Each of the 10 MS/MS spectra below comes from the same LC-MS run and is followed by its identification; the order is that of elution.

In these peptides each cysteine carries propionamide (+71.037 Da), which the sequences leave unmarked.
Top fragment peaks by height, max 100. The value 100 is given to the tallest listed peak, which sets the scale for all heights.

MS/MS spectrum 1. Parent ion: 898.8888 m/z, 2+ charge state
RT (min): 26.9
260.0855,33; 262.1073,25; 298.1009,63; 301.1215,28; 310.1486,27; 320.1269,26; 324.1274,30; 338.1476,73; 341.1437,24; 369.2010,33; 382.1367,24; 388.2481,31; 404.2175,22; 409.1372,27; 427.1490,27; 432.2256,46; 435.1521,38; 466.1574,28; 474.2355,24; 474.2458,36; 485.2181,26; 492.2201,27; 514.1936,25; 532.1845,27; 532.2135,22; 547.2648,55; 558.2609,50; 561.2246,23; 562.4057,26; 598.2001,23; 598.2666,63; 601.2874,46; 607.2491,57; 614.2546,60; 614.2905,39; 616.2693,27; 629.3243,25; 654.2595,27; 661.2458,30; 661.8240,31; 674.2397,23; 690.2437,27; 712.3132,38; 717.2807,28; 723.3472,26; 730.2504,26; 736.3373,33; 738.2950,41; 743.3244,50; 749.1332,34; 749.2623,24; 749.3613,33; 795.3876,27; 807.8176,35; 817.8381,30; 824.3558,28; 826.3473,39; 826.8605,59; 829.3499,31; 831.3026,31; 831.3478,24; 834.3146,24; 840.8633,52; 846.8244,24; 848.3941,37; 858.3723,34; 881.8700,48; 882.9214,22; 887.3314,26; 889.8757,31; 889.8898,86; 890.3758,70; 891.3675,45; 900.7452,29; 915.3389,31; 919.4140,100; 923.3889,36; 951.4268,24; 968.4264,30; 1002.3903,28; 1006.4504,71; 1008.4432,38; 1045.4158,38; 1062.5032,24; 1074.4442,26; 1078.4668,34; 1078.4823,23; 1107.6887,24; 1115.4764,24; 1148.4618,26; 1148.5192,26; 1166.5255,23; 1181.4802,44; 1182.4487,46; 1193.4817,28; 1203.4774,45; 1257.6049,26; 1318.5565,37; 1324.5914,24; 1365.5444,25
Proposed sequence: HAEFESQCAQYAADR
P(correct): 0.90
Annotated peaks:
a3 310.1486
b3 338.1476
y4 432.2256
b4 485.2181
b5 614.2546
y6 723.3472
b7 829.3499
parent-H2O^2+ 889.8757
parent-NH3^2+ 890.3758
y8 968.4264
b9 1074.4442
y9-H2O 1078.4668
b11 1365.5444

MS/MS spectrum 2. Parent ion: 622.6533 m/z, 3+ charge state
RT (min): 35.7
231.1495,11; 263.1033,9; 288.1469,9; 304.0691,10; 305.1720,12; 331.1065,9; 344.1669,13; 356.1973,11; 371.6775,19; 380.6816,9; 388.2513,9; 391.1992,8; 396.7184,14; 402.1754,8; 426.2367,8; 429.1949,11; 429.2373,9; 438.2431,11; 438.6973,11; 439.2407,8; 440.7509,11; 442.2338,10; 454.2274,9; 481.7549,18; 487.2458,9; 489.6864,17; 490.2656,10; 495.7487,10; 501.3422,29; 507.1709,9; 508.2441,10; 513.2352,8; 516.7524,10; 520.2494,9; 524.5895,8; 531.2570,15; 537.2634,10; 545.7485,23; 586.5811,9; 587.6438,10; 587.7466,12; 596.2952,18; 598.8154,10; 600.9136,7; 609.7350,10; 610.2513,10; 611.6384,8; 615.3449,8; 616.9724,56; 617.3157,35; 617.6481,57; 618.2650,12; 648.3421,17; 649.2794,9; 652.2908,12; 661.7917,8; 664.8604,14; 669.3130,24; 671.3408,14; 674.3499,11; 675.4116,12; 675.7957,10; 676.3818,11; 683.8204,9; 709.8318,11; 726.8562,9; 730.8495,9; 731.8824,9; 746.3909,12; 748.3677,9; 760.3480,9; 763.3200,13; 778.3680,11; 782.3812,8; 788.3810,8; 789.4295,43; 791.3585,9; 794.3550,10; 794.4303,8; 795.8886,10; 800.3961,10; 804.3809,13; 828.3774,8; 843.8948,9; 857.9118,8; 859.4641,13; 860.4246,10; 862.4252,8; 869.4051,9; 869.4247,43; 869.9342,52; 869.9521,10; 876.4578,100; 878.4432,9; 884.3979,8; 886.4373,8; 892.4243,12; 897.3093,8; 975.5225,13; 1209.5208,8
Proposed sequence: KFDEKENVSNCIQLK
P(correct): 0.99
Annotated peaks:
b6-NH3^2+ 380.6816
y3 388.2513
b3 391.1992
b8^2+ 495.7487
y4 501.3422
b4 520.2494
b10^2+ 596.2952
parent-NH3^3+ 616.9724
b5 648.3421
y11-H2O^2+ 664.8604
b12-H2O^2+ 730.8495
b6-NH3 760.3480
y6 789.4295
y13^2+ 795.8886
b14^2+ 860.4246
y14^2+ 869.4247
y14^2+ M+1 869.9342
y7 876.4578
y8 975.5225

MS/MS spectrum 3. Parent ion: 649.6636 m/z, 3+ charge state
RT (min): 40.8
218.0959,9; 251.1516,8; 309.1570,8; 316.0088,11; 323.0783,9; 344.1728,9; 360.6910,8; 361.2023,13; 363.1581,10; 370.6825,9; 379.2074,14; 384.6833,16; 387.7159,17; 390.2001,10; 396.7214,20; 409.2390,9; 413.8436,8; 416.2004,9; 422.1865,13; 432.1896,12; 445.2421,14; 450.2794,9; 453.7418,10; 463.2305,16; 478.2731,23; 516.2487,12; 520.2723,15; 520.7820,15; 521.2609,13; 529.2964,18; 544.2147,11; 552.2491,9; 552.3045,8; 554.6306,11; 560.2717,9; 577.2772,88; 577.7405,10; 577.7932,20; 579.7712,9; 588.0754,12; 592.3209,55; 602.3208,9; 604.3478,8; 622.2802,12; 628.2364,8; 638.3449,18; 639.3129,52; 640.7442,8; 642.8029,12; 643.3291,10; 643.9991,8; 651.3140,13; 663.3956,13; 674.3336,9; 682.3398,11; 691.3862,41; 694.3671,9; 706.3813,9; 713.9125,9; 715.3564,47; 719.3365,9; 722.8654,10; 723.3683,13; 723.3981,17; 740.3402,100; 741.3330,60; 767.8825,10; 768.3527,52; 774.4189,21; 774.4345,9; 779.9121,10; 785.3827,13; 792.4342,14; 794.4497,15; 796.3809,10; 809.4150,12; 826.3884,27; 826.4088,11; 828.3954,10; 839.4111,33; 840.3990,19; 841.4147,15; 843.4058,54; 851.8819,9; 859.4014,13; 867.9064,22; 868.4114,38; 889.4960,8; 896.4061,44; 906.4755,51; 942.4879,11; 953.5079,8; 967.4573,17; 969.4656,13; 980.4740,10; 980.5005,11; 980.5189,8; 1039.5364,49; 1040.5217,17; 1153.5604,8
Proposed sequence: VLPPNTTQEQVYNACAK
P(correct): 0.90
Annotated peaks:
y4 463.2305
y5 577.2772
b6-H2O 604.3478
b7-NH3 706.3813
b7 723.3981
y6 740.3402
y7 839.4111
y15-NH3^2+ 859.4014
y15^2+ 867.9064
y15^2+ M+1 868.4114
y8 967.4573
b9 980.5005
Probably mixed in: HLQVNVTNPVQCSLHGK (3+, m/z 649.01): b2 251.1516, b3 379.2074, b4 478.2731, b5 592.3209, b6 691.3862, y6 715.3564, b7 792.4342, y7 843.4058, b8 906.4755, y9 1039.5364

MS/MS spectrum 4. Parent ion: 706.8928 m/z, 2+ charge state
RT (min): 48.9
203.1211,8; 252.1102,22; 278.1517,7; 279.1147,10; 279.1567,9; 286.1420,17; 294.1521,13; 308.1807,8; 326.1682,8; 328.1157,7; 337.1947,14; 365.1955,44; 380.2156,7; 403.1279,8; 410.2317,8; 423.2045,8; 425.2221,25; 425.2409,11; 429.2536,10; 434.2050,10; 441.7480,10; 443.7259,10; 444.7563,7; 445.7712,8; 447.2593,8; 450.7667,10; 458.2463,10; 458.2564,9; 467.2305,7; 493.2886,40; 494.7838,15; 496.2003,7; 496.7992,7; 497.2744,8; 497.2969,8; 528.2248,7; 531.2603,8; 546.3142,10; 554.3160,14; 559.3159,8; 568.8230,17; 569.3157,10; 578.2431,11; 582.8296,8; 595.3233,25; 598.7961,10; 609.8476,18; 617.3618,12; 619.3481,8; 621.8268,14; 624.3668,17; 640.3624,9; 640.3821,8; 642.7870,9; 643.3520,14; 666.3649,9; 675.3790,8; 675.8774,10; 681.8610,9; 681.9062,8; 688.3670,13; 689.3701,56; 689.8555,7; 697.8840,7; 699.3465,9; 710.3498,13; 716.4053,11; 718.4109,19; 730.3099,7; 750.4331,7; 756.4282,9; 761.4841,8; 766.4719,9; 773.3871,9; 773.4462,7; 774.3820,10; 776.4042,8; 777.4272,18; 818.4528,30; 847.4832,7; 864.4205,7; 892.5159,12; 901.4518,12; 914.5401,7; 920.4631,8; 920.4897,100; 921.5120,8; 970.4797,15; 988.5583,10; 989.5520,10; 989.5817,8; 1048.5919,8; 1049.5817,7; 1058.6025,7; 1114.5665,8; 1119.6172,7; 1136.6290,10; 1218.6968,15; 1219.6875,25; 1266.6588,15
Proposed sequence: VADLLQHITQM[Oxidation]K
P(correct): 0.90
Annotated peaks:
b3 286.1420
y2 294.1521
b7-H2O^2+ 380.2156
y10^2+ 621.8268
b6 640.3624
parent-H2O^2+ 697.8840
y6 773.3871
b7 777.4272
y7 901.4518
b10 1119.6172
b11 1266.6588

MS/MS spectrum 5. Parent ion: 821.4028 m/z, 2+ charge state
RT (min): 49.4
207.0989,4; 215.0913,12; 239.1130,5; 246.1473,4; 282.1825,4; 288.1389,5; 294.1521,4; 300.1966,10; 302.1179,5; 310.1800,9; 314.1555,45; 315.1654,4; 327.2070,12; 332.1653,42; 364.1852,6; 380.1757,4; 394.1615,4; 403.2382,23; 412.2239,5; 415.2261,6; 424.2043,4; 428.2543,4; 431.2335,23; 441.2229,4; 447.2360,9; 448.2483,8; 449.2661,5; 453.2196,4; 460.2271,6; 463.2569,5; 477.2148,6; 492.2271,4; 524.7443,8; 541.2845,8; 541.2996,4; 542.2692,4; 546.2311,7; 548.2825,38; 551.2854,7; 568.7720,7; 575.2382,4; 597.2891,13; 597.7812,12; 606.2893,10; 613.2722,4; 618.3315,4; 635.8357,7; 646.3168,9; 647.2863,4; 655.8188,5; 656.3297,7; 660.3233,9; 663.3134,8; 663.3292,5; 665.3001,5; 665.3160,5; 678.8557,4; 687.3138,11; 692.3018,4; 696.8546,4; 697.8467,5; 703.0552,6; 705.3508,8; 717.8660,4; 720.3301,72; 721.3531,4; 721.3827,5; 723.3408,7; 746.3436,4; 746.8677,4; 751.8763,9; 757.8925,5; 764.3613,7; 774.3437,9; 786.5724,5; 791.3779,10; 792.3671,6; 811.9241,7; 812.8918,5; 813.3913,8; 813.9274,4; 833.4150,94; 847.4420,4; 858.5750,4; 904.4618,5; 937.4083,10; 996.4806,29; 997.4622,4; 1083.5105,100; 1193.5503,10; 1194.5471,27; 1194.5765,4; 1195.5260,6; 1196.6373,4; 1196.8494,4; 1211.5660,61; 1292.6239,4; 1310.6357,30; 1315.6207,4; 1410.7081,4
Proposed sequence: MTVVQSYLGDTHYK
P(correct): 0.99
Annotated peaks:
int. TH 239.1130
y2 310.1800
b3-H2O 314.1555
int. VQS 315.1654
b3 332.1653
int. SYL 364.1852
a4 403.2382
b4 431.2335
y3 447.2360
b5-H2O 541.2845
y4 548.2825
y10-H2O^2+ 597.2891
y10-NH3^2+ 597.7812
y10^2+ 606.2893
a6 618.3315
b6 646.3168
y11^2+ 655.8188
y5 663.3134
y12-NH3^2+ 696.8546
y12^2+ 705.3508
y6 720.3301
y13-H2O^2+ 746.8677
b7-H2O 791.3779
b7-NH3 792.3671
parent-NH3^2+ 812.8918
parent-NH3^2+ M+1 813.3913
y7 833.4150
b8-H2O 904.4618
y8 996.4806
y9 1083.5105
y10-H2O 1193.5503
y10-NH3 1194.5471
y10 1211.5660
y11-H2O 1292.6239
y11 1310.6357

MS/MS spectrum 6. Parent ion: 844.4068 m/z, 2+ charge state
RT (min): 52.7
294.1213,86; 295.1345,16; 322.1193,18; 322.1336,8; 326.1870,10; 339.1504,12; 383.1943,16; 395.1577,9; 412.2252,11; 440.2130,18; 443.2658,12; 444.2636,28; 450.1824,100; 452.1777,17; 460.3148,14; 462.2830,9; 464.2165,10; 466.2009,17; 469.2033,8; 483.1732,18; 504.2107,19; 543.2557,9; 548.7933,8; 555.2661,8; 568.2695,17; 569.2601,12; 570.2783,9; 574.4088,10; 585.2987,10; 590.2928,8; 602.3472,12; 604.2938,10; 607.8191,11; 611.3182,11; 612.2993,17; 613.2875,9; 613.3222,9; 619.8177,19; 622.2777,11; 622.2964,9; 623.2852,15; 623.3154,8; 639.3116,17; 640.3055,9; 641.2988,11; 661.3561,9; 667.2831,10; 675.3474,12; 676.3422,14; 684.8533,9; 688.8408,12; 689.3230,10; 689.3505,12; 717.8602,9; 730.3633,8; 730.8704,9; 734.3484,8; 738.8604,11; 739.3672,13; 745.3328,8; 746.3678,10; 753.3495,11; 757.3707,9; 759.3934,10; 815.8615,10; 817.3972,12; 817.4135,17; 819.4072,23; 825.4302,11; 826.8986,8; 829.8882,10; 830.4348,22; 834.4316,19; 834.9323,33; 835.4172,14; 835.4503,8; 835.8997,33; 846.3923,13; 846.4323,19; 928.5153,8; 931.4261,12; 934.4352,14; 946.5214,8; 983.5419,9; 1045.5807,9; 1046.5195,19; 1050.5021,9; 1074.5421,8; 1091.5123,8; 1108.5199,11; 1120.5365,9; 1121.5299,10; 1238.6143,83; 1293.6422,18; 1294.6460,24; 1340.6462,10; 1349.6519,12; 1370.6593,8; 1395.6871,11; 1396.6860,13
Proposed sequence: CFQPPIHQSLATTC
P(correct): 0.90
Annotated peaks:
a2 294.1213
b2 322.1193
y3 395.1577
b3 450.1824
y4 466.2009
b9^2+ 555.2661
y11^2+ 619.8177
b12-H2O^2+ 688.8408
b12-NH3^2+ 689.3230
b6-H2O 739.3672
b6 757.3707
parent-NH3^2+ 835.8997
y8 931.4261
b9-H2O 1091.5123
y11 1238.6143
b11 1293.6422
b11 M+1 1294.6460
y12-NH3 1349.6519

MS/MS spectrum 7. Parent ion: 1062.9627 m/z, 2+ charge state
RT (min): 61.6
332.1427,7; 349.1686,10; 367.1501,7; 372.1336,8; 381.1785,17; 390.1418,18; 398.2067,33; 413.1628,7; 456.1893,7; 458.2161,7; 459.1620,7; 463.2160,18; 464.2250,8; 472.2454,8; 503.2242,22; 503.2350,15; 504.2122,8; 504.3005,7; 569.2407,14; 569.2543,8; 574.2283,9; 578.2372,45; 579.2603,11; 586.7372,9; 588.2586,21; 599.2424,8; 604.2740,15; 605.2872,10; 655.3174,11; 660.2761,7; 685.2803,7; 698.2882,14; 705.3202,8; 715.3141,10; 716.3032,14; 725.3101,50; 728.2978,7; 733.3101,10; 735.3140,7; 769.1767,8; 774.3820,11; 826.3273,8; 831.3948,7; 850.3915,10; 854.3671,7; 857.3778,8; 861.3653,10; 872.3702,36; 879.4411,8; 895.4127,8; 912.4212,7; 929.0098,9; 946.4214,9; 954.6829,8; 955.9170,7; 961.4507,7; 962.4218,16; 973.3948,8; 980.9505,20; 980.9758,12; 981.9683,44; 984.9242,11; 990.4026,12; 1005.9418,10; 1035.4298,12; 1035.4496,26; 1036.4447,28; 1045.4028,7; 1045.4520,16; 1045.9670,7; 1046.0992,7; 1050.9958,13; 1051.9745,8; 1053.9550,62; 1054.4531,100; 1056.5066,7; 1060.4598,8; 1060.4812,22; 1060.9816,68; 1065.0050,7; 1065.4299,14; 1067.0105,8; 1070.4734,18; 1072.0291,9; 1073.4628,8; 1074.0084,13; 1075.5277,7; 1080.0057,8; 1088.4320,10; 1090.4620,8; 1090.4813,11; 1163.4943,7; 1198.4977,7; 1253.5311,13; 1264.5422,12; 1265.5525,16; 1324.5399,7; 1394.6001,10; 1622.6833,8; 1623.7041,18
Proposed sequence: QSCITEQTQYFFDNDSK
P(correct): 0.99
Annotated peaks:
y3-NH3 332.1427
y3 349.1686
b3-H2O 372.1336
b3 390.1418
y4 463.2160
b4 503.2242
y5 578.2372
b5 604.2740
a6 705.3202
b6-H2O 715.3141
y6 725.3101
b6 733.3101
y7-H2O 854.3671
b7 861.3653
y7 872.3702
y15-H2O^2+ 946.4214
b8 962.4218
y16-NH3^2+ 990.4026
y8 1035.4496
y8 M+1 1036.4447
parent-H2O^2+ 1053.9550
parent-NH3^2+ 1054.4531
b9-NH3 1073.4628
b9 1090.4813
y9 1163.4943
b10 1253.5311
y10 1264.5422
y10 M+1 1265.5525
y13 1622.6833

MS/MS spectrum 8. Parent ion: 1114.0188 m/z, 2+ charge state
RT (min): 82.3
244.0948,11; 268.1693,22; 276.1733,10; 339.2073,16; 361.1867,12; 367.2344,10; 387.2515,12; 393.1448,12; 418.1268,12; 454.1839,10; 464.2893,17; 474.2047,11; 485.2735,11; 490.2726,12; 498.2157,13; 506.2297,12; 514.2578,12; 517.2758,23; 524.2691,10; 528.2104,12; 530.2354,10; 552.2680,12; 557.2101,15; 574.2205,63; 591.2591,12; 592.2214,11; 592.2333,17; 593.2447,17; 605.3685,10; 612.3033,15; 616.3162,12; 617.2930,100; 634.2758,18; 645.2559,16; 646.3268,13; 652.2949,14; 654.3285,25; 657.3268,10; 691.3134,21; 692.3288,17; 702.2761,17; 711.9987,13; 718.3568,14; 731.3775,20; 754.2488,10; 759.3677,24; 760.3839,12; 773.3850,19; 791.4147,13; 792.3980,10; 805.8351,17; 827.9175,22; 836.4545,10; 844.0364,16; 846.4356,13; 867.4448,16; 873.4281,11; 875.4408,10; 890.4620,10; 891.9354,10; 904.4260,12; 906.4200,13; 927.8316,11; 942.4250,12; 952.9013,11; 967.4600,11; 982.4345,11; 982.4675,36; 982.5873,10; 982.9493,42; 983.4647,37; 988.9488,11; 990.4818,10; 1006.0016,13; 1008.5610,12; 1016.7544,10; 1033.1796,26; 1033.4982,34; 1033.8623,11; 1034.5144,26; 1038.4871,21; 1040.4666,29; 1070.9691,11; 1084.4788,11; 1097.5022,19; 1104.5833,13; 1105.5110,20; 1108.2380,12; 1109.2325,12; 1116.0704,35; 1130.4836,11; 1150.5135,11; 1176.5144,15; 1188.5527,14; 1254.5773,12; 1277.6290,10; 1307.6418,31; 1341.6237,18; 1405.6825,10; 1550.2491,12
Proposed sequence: [Acetyl]-MEDGVAGPQLGAAAEAAEAAEAR
P(correct): 0.90
Annotated peaks:
b3 418.1268
y5 517.2758
b5 574.2205
b6 645.2559
y6 646.3268
b7 702.2761
b10 1040.4666
b11 1097.5022
parent-NH3^2+ 1105.5110
b12-H2O 1150.5135

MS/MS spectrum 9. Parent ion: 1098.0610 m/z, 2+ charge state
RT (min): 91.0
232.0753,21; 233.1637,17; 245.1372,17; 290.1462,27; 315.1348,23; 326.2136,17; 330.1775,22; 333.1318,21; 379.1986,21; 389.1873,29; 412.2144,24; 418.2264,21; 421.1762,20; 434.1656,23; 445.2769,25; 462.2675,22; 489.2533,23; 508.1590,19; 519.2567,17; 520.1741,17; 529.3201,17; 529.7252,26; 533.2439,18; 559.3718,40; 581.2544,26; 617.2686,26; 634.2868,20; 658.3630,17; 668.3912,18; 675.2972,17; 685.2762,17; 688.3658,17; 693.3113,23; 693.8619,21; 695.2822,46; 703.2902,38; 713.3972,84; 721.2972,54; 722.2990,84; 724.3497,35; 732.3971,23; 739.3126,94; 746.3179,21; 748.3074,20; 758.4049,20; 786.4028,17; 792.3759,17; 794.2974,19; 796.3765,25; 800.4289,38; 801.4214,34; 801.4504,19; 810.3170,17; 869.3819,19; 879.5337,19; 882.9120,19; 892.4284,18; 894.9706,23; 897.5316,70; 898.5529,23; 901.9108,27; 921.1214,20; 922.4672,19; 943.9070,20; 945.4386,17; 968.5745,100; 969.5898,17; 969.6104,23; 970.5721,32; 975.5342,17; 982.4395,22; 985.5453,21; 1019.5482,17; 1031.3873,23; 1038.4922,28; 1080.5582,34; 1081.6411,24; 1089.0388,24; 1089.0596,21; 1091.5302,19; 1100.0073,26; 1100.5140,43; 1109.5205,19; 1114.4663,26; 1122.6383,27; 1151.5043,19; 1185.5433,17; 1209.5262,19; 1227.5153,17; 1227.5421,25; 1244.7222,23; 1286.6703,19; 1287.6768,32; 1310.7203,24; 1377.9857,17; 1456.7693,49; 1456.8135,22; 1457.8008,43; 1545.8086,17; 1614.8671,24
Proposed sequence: ASTFCGTPDYIAPEILQGLK
P(correct): 0.90
Annotated peaks:
b4-H2O 389.1873
y4 445.2769
b7-H2O 721.2972
b7 739.3126
y8-H2O 879.5337
y16^2+ 894.9706
y8 897.5316
y9 968.5745
y10 1081.6411
parent-H2O^2+ 1089.0596
b10 1114.4663
b11-H2O 1209.5262
b11 1227.5421
y11 1244.7222
y13 1456.8135
y15 1614.8671
Probably mixed in: NIYQEFLSSQALSPVNIDR (2+, m/z 1097.56): y2 290.1462, b4 519.2567, y6 713.3972, y7 800.4289, y12 1286.6703

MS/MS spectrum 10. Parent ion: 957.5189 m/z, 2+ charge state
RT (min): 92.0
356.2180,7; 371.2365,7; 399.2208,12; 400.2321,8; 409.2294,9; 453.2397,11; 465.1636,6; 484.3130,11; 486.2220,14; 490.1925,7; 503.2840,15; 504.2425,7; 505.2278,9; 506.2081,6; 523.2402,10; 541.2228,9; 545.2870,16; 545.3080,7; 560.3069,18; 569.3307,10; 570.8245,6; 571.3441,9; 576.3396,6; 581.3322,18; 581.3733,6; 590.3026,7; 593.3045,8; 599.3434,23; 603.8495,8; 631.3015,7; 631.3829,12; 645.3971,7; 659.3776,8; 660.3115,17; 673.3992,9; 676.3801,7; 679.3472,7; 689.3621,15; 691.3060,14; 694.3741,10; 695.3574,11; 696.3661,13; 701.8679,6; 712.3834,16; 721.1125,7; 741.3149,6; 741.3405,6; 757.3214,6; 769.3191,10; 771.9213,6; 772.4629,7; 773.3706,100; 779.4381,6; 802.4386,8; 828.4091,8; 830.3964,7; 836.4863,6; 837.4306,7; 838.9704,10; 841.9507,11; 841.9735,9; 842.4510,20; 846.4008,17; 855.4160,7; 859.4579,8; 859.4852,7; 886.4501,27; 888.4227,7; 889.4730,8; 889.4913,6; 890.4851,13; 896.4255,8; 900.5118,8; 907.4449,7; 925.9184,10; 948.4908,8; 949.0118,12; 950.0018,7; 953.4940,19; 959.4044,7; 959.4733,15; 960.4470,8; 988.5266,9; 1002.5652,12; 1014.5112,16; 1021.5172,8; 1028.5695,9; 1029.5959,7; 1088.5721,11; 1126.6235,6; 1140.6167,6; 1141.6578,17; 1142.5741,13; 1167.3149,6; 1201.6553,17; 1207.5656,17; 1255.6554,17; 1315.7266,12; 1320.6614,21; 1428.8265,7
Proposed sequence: LIVDAFLQQLPNCVNR
P(correct): 0.90
Annotated peaks:
int. IVDA 399.2208
a6 631.3829
b6 659.3776
y11^2+ 701.8679
b7 772.4629
y6 773.3706
y7 886.4501
b8 900.5118
parent-NH3^2+ 949.0118
y8 1014.5112
b9 1028.5695
b10 1141.6578
y9 1142.5741
y10 1255.6554

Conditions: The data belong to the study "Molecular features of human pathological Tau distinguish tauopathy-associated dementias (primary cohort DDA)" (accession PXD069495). Source species: Homo sapiens. Recorded for this sample: material: cerebral cortex; clinical group: chronic traumatic encephalopathy; extract: sarkosyl-insoluble fraction. The digesting enzyme was trypsin. Data acquired on timsTOF Pro.